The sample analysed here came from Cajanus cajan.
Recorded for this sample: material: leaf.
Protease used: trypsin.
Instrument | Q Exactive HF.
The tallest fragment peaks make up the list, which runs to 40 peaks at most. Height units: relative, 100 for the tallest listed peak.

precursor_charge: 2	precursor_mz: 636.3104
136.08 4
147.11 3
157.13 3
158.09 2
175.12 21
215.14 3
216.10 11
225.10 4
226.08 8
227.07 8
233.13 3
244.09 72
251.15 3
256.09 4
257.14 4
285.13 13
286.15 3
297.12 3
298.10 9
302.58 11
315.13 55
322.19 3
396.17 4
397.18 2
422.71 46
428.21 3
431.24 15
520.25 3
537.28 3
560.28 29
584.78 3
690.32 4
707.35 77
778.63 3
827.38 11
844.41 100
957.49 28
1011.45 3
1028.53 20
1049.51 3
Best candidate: NEAIHFEQQR
Chance of being right: 0.99
Alternative assignments: none
Elemental formula: C54H82N18O18
Theoretical neutral mass: 1270.6054 Da
Mass error: +0.6 ppm
Cleavages seen: 7 of 9
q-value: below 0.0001
Organism: Cajanus cajan
Measured neutral mass: 1270.606 Da
Order taken from the database: N1-E2
Annotated peaks:
mz,ion
158.09,y1-NH3
175.12,y1
216.10,a2
226.08,b2-H2O
227.07,b2-NH3
244.09,b2
251.15,int. IH
257.14,int. HF-CO
285.13,int. HF
286.15,y2-NH3
297.12,b3-H2O
298.10,b3-NH3
315.13,b3
322.19,int. AIH
422.71,y6^2+
428.21,b4
431.24,y3
560.28,y4
690.32,y5-NH3
707.35,y5
827.38,y6-NH3
844.41,y6
957.49,y7
1028.53,y8